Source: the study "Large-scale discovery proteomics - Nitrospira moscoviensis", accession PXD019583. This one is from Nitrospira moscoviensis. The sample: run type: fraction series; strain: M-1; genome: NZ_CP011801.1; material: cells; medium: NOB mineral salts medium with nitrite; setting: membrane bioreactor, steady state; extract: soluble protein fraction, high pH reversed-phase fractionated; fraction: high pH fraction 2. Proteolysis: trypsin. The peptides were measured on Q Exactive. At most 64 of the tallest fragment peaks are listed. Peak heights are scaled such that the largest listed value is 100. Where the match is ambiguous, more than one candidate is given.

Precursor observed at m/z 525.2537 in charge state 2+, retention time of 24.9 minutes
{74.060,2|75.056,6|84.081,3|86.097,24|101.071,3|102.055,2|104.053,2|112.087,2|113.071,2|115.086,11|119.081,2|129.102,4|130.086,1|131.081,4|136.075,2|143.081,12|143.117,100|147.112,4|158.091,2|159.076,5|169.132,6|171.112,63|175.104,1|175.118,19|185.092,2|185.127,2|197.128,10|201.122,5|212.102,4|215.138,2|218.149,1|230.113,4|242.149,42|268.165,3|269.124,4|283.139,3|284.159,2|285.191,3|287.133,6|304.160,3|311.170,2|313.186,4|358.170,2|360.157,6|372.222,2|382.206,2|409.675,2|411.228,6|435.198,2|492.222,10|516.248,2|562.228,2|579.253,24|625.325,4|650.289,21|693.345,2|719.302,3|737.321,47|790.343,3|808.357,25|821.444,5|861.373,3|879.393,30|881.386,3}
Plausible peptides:
- GIAASASGMER [firm]
PTMs: none; Calculated mass: 1048.4971 Da; Share of listed intensity explained: 82%; Cleavages seen: 9 of 10; Source protein: Uridylate kinase (pyrH, A0A0K2GB29); Position in protein: 60-70; Taxon: Nitrospira moscoviensis; Neutral mass: 1048.493 Da; Residues the ladder does not order: G1-I2
What each peak is:
175.118 y1
304.160 y2
435.198 y3
492.222 y4
579.253 y5
650.289 y6
737.321 y7
808.357 y8
879.393 y9
171.112 b2
242.149 b3
313.186 b4
158.091 y1-17
287.133 y2-17
562.228 y5-17
360.157 y7-18^2
790.343 y8-18
382.206 b5-18
143.117 a2
285.191 a4
516.248 precursor-18^2
115.086 internal AA-28
131.081 internal AS-28
143.081 internal AA
159.076 internal AS
185.127 internal IA
212.102 internal AAS-18
230.113 internal AAS
86.097 L/I immonium
102.055 E immonium
104.053 M immonium
112.087 R-17 immonium